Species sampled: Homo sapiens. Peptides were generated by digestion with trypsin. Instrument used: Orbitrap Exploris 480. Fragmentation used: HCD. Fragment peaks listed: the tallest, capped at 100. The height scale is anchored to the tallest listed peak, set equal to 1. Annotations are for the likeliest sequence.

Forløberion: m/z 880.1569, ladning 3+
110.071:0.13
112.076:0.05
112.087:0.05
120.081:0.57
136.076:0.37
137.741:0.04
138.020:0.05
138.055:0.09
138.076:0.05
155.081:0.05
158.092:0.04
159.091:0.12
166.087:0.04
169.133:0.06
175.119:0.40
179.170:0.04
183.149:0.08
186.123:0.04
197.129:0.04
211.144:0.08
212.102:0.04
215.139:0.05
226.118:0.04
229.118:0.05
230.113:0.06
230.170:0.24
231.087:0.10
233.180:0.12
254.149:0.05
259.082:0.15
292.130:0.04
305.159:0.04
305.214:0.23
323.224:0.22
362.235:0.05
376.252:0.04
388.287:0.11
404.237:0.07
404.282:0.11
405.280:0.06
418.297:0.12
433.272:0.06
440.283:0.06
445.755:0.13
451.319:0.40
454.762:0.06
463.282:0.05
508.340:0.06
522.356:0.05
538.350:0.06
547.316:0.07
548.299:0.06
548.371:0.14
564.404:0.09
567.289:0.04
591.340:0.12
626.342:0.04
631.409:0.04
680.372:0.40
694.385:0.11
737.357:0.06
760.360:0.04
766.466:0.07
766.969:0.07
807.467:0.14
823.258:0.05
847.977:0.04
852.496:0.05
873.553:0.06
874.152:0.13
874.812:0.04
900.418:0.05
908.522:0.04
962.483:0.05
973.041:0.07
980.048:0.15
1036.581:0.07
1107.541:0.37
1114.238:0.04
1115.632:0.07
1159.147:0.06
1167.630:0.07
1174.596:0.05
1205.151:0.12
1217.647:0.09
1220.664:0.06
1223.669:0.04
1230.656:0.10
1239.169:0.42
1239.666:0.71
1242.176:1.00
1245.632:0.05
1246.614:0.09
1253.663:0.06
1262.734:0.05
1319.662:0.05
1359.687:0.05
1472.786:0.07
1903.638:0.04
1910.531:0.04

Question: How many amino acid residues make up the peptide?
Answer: Length: 22 residues.

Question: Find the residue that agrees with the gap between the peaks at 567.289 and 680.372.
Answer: It works out to 113.083, which fits leucine or isoleucine (L/I) (residue mass 113.084).

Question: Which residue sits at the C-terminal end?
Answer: R = arginine.

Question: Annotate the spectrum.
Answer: y1 (175.119), y5 (567.289), y6 (680.372), y11 (1107.541), y18++ (973.041), b1 (362.235), b2 (433.272), b3 (547.316), b4 (694.385), b5 (807.467), b6 (908.522), b7 (1036.581), b9 (1262.734), b11++ (766.466), b16++ (980.048), b19++ (1115.632), b20++ (1159.147), y1-NH3 (158.092), y2-NH3 (305.159), y12-H2O (1245.632), y12-NH3 (1246.614), y13-NH3 (1359.687), y14-NH3 (1472.786), b21-H2O++ (1223.669), a2 (405.280), prec-H2O+++ (874.152), int(PGA) (226.118), int(GSF) (292.130), R-NH3 immonium (112.087), F immonium (120.081), tag ion (305.214), b11++ M+1 (766.969)

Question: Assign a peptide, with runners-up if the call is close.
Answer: (+304.21)-GANFLTQILLRPGASDLTGSFR
Match confidence: confident

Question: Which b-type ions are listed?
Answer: b1, b2, b3, b4, b5, b6, b7, b9, b11, b16, b19 and b20.